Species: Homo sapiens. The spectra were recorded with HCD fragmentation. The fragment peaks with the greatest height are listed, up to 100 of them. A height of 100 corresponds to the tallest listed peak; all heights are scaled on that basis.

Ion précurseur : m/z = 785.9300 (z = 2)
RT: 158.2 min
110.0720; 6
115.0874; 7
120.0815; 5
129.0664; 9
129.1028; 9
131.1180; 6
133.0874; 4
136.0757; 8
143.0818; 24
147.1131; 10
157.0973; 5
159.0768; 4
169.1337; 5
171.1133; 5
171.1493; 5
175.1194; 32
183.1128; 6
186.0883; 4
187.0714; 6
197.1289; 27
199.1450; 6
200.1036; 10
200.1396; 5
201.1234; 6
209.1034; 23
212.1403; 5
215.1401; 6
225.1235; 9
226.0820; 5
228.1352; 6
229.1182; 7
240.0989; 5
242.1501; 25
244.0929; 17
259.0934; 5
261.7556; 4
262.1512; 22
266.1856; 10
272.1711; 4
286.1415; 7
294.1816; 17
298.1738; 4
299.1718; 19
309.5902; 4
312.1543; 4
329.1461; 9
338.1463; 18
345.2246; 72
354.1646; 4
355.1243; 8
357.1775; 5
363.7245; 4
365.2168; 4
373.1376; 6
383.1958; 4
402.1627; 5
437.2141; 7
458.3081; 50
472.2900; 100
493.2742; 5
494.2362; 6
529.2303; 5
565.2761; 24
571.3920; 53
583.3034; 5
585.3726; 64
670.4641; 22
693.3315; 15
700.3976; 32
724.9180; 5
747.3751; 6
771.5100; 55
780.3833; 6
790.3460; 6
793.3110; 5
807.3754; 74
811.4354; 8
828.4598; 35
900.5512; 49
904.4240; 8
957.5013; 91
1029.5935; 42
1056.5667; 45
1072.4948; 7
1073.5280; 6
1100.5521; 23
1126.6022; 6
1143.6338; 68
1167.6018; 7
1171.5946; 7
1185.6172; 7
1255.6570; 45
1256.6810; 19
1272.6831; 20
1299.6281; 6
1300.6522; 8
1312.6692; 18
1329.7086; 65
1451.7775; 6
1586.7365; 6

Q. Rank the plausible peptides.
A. AAVGENEETVIIGLR
Confidence in the match: confident

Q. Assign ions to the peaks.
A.
- 175.1194: y1
- 345.2246: y3
- 458.3081: y4
- 571.3920: y5
- 670.4641: y6
- 771.5100: y7
- 900.5512: y8
- 1029.5935: y9
- 1143.6338: y10
- 1272.6831: y11
- 1329.7086: y12
- 143.0818: b2
- 242.1501: b3
- 299.1718: b4
- 1126.6022: y10-NH3
- 1255.6570: y11-NH3
- 1312.6692: y12-NH3
- 115.0874: a2
- 228.1352: int AVG
- 286.1415: int VGE
- 355.1243: int ENE-H2O
- 357.1775: int AVGE
- 373.1376: int ENE

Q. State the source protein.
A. Metal transporter CNNM2 (CNNM2, Q9H8M5), residues 64 to 78.

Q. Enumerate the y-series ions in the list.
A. y1, y3, y4, y5, y6, y7, y8, y9, y10, y11 and y12.

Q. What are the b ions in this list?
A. b2, b3 and b4.

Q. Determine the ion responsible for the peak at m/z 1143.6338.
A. That's y10 at m/z 1143.6338, in other words the last 10 residues (NEETVIIGLR), charge 1+.